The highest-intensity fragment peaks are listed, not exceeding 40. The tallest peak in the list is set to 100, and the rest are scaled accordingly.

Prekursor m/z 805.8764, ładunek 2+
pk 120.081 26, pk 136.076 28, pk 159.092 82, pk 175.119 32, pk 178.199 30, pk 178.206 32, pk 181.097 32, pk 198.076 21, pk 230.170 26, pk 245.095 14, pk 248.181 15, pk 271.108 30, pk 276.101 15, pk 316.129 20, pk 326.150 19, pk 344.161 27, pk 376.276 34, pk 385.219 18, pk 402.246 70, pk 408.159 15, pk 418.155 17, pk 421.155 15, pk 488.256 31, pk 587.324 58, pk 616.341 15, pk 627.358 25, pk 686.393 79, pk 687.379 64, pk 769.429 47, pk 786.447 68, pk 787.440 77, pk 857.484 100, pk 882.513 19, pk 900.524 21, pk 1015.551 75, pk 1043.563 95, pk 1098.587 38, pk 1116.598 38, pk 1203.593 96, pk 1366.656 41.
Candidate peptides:
1. M(ox)PYC(cam)WAVAVDNLR [0.95]
Mass error: +0.1 ppm; Explained intensity: 52%; Cleavages seen: 9 of 12; From protein: NAD kinase 2, mitochondrial (Nadk2, Q8C5H8); Position in protein: 276-288; Protein's organism: Mus musculus; Observed mass: 1609.738 Da; Order not fixed by the main ion series: M1-P2, V9-D10, N11-L12
Marked peaks:
| m/z | ion |
|---|---|
| 136.08 | imm Y |
| 159.09 | imm W |
| 175.12 | y_1 |
| 181.10 | b_2-64 |
| 245.10 | b_2 |
| 344.16 | b_3-64 |
| 385.22 | y_3-17 |
| 402.25 | y_3 |
| 408.16 | b_3 |
| 418.16 | C(cam)WA internal |
| 421.16 | PYC(cam) internal |
| 616.34 | y_5 |
| 687.38 | y_6 |
| 786.45 | y_7 |
| 857.48 | y_8 |
| 1043.56 | y_9 |
| 1203.59 | y_10 |
| 1366.66 | y_11 |

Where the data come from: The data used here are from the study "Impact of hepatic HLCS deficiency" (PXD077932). Taxonomy: Mus musculus. Sample conditions: run type: fraction series; material: liver; genotype: Hlcs floxed; time: 24 h fasted; tmt mix: eGFP-injected control and iCre-injected Hlcs liver knockout; fraction: 19. Proteins were proteolysed with trypsin. Mass spectrometer: Orbitrap Fusion Lumos. Fragmentation method: HCD.